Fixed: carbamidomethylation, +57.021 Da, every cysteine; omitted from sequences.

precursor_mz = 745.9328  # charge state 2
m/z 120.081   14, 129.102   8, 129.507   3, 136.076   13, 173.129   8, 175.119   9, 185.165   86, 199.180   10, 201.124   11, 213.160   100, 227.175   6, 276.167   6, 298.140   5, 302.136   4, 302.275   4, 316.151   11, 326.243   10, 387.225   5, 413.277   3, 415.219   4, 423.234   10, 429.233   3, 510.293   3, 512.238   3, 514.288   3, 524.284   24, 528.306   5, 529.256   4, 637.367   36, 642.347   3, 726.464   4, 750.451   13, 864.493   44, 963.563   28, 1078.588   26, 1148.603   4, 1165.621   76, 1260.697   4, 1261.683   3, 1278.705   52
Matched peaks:
175.12	y1 +R
276.17	y2 +T
423.23	y3 +F
524.28	y4 +T
637.37	y5 +L
750.45	y6 +I
864.49	y7 +N
963.56	y8 +V
1078.59	y9 +D
1165.62	y10 +S
1278.71	y11 +L
213.16	b2 +VL
326.24	b3 +L
413.28	b4 +S
528.31	b5 +D
1148.60	y10-NH3
1260.70	y11-H2O
1261.68	y11-NH3
510.29	b5-H2O
185.17	a2
173.13	int. LS-CO
199.18	int. LL-CO
201.12	int. LS
227.18	int. LL
298.14	int. LSD-H2O
302.14	int. SDV
316.15	int. LSD
415.22	int. LSDV
429.23	int. LLSD
120.08	immonium F
Assignment: VLLSDVNILTFTR (confident, 99%)
Molecular formula: C68H115N17O20
Theoretical neutral mass: 1489.8504 Da
Error: +0.4 ppm
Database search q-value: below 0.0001
Protein match: Store-operated calcium entry-associated regulatory factor (Esi_0025_0068, D7FTF2)
Observed mass: 1489.851 Da
Order taken from the database: V1-L2

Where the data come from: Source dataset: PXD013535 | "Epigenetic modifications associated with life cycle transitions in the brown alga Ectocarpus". Source species: Ectocarpus siliculosus. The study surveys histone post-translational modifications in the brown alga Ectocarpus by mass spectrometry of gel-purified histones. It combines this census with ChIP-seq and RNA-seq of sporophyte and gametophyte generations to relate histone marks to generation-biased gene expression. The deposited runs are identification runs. Sample conditions: strain: Ec32; material: histones from isolated nuclei; extract: acid-extracted histones, SDS-PAGE gel band, protease digest. Digestion enzyme: trypsin. The measurements used Q Exactive HF-X as the mass spectrometer and HCD for fragmentation.